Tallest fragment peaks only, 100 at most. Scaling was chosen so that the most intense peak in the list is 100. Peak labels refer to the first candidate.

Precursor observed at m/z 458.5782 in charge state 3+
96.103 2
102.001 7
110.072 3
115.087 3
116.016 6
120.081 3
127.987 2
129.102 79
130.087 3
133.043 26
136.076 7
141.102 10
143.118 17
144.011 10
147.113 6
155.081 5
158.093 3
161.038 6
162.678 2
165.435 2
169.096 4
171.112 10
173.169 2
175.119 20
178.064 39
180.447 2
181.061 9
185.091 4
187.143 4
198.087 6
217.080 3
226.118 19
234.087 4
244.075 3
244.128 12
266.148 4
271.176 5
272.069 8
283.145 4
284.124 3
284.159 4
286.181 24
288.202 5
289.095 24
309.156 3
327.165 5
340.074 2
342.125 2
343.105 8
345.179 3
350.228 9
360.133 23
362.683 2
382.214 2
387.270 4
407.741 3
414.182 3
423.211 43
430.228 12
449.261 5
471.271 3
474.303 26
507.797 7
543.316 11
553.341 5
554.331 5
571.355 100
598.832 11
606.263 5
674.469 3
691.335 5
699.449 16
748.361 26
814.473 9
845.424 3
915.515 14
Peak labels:
* 175.12 = y1 +R
* 288.20 = y2 +I
* 387.27 = y3 +V
* 474.30 = y4 +S
* 571.36 = y5 +P
* 286.18 = y5 2+
* 699.45 = y6 +K
* 350.23 = y6 2+
* 814.47 = y7 +D
* 407.74 = y7 2+
* 915.52 = y8 +T
* 507.80 = y9 2+ +V
* 543.32 = y10 2+ +A
* 289.10 = b2 +C[Carbamidomethyl]Q
* 360.13 = b3 +A
* 158.09 = y1-NH3
* 271.18 = y2-NH3
* 553.34 = y5-H2O
* 554.33 = y5-NH3
* 449.26 = y8-H2O 2+
* 598.83 = y11-NH3 2+
* 272.07 = b2-NH3
* 342.13 = b3-H2O
* 343.11 = b3-NH3
* 133.04 = a1
* 143.12 = internal-AV-CO
* 171.11 = internal-AV
* 185.09 = internal-PS
* 217.08 = internal-TD
* 244.13 = internal-DK
* 266.15 = internal-PSV-H2O
* 284.16 = internal-PSV
ID: C[Carbamidomethyl]QAVTDKPSVIR
Posterior probability: 99%
PTMs: carbamidomethylation on C1; Calculated monoisotopic mass: 1372.7133 Da; Mass error: -0.4 ppm; Cleavages seen: 10 of 11; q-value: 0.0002; Source protein: Transketolase (ASPBRDRAFT_194499, A0A1L9UPI5); Taxon: Aspergillus brasiliensis; Neutral mass: 1372.713 Da; Stretches of unproven order: C1-Q2

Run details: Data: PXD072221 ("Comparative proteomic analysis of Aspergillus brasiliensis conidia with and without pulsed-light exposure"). The sample comes from Aspergillus brasiliensis CBS 101740. The sample: strain: CBS 101740; material: conidia; treatment: pulsed light; dose: 1.24 J/cm2. Proteolysis was carried out with trypsin. MS/MS acquired on Q Exactive HF.